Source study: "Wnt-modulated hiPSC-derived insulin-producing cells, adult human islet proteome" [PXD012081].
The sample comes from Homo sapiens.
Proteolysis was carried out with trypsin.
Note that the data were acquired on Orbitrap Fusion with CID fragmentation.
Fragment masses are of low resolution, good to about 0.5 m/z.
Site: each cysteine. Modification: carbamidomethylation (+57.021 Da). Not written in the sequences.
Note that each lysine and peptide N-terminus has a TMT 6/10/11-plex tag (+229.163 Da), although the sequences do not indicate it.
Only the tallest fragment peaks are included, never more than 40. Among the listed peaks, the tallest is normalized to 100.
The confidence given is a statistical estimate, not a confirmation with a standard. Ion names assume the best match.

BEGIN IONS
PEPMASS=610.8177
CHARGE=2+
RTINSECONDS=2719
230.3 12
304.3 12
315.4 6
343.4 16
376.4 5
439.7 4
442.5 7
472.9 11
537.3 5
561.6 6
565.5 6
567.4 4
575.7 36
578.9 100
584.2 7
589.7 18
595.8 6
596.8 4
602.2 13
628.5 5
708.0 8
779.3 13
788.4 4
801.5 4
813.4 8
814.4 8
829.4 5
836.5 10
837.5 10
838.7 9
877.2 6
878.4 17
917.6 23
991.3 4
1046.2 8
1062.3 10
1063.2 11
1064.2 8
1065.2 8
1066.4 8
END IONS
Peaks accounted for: 304.3 y_2, 779.3 y_5, 878.4 y_6, 343.4 b_1, 442.5 b_2, 628.5 b_3, 788.4 b_4, 917.6 b_5, 315.4 a_1, 602.2 parent-H2O²⁺
Peptide matches: {"LVWCEER": 0.99}
Formula: C51[13C]4H86N13[15N]O15S; Calculated mass: 1219.6222 Da; Mass error: -1.1 ppm; Bonds covered: 5 of 6; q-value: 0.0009